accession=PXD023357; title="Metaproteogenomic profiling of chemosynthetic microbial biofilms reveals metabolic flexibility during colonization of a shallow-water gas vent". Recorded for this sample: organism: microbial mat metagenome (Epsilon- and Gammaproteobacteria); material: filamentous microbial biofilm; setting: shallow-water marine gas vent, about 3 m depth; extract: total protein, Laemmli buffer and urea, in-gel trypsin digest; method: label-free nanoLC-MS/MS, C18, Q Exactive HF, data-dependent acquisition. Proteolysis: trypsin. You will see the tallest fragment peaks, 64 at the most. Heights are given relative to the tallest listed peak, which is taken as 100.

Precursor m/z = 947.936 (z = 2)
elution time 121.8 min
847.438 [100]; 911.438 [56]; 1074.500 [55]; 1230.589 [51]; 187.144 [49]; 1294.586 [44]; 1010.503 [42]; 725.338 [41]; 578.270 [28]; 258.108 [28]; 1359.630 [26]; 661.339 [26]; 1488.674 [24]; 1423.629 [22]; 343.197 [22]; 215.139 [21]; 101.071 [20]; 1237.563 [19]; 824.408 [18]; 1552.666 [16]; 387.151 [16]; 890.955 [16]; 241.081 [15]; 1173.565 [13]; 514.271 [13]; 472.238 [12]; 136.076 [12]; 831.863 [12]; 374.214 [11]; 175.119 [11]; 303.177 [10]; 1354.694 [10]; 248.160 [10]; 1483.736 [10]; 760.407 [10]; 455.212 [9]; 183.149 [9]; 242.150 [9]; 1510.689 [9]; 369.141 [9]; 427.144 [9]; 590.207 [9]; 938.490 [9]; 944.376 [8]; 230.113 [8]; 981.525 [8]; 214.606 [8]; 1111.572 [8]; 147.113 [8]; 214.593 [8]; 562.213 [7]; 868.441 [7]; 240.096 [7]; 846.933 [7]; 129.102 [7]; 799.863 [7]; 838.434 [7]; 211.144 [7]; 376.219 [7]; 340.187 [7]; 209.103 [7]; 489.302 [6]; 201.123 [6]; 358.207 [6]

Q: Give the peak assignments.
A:
101.071 → imm(Q)
136.076 → imm(Y)
175.119 → y1
187.144 → a2
215.139 → b2
230.113 → internal-QE-CO
240.096 → internal-QE-H2O
242.150 → internal-LQ
258.108 → internal-QE
303.177 → y3
343.197 → b3
369.141 → internal-QEE-H2O
374.214 → y4
387.151 → internal-QEE
455.212 → b4-NH3
472.238 → b4
514.271 → y6-CH4SO
578.270 → y6
661.339 → y7-CH4SO
725.338 → y7
760.407 → y8-CH4SO
824.408 → y8
831.863 → y15-H2O++
847.438 → y9-CH4SO
911.438 → y9
1010.503 → y10-CH4SO
1074.500 → y10
1173.565 → y11-CH4SO
1230.589 → y12-CH4SO
1237.563 → y11
1294.586 → y12
1359.630 → y13-CH4SO
1423.629 → y13
1488.674 → y14-CH4SO
1552.666 → y14

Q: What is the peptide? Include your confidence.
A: TLQEEGYYSVFGM[Oxidation]AGAR
Probability correct: 99%

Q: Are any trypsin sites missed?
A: No missed sites.

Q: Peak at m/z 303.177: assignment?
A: m/z 303.177 is y3: the last 3 residues (GAR), charge 1+.